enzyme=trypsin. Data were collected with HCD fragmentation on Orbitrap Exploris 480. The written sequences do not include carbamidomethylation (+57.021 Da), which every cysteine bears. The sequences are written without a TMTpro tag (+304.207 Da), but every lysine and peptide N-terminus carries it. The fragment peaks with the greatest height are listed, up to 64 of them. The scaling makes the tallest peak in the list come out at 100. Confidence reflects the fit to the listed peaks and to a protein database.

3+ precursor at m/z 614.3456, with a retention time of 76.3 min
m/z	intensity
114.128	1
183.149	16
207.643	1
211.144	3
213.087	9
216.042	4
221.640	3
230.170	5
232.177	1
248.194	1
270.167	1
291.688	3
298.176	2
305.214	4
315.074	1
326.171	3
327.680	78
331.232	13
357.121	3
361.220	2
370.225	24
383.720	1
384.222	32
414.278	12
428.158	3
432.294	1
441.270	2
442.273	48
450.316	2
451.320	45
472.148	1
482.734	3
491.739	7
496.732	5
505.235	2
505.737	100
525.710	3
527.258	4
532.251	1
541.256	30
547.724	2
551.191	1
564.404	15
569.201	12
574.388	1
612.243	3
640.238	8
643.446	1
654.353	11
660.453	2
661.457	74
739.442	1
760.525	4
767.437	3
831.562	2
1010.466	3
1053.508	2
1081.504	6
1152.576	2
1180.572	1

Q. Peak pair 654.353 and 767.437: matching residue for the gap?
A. The separation is 113.084, consistent with leucine or isoleucine (L/I) at residue mass 113.084.

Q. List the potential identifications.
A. HPDIY(+79.97)AVPIK
Est. probability: 99%

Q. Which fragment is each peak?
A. 183.149 internal PI-CO, 211.144 internal PI, 213.087 internal PD, 216.042 imm. Y(ph), 221.640 b1(2+), 270.167 b2(2+), 305.214 whole tag, 315.074 internal Y(+79.97)A, 326.171 internal PDI, 327.680 b3(2+), 331.232 y3(2+), 357.121 internal IY(+79.97), 384.222 b4(2+), 414.278 a1, 428.158 internal IY(+79.97)A, 442.273 b1, 451.320 y1, 472.148 internal DIY(+79.97), 496.732 b5-H2O(2+), 505.737 b5(2+), 532.251 b6-H2O(2+), 541.256 b6(2+), 564.404 y2, 569.201 internal PDIY(+79.97), 640.238 internal PDIY(+79.97)A, 643.446 y3-H2O, 654.353 b3, 661.457 y3, 739.442 a4, 760.525 y4, 767.437 b4, 831.562 y5, 1010.466 b5, 1053.508 a6, 1081.504 b6, 1152.576 a7, 1180.572 b7

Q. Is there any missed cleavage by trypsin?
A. Zero.

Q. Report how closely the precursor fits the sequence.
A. Theory gives m/z 614.3454; the error is then +0.2 ppm.

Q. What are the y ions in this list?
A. y1, y2, y3, y4 and y5.